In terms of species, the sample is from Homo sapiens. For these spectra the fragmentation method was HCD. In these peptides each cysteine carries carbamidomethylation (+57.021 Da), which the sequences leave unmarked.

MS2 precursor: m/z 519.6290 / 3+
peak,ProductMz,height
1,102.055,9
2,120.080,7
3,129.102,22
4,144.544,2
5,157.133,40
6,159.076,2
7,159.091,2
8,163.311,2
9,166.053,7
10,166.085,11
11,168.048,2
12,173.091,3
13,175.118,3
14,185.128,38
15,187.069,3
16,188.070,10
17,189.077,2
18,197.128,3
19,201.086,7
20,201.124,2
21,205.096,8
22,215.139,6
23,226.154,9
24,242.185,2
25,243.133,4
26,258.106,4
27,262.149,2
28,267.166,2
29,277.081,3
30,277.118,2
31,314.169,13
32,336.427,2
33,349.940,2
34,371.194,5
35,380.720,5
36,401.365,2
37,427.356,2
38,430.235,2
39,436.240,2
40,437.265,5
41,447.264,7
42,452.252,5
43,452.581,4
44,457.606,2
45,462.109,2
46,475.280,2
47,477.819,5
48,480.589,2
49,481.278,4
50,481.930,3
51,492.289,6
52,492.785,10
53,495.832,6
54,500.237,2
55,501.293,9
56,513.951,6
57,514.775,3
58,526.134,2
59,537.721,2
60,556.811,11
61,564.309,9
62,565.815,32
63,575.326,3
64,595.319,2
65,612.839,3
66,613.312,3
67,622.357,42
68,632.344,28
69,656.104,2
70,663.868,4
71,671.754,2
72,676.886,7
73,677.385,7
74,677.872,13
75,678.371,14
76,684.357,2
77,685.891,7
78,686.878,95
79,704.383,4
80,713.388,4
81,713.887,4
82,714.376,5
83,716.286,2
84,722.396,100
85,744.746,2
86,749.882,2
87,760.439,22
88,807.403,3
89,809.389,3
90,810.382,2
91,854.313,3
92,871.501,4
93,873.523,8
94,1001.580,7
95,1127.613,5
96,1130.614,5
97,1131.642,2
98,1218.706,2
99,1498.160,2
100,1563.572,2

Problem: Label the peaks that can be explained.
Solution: 102.055 [immonium E] | 157.133 [a2] | 173.091 [internal AE-CO] | 175.118 [y1] | 185.128 [b2] | 201.086 [internal AE] | 215.139 [internal EL-CO] | 242.185 [internal LK] | 243.133 [internal EL] | 258.106 [internal EQ] | 262.149 [y2] | 314.169 [b3] | 371.194 [internal LEQ] | 380.720 [y7++] | 430.235 [y4-NH3] | 437.265 [y8++] | 447.264 [y4] | 481.930 [y13+++] | 492.289 [y9-H2O++] | 492.785 [y9-NH3++] | 501.293 [y9++] | 513.951 [precursor-NH3+++] | 556.811 [y10-H2O++] | 565.815 [y10++] | 575.326 [y5] | 622.357 [y11++] | 632.344 [y6] | 677.872 [y12-H2O++] | 678.371 [y12-NH3++] | 684.357 [b6] | 686.878 [y12++] | 713.388 [y13-H2O++] | 713.887 [y13-NH3++] | 722.396 [y13++] | 760.439 [y7] | 873.523 [y8] | 1001.580 [y9] | 1130.614 [y10]

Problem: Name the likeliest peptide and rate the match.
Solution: LAELEQLKGQGKSR
Confidence: very high
Could also be: nothing close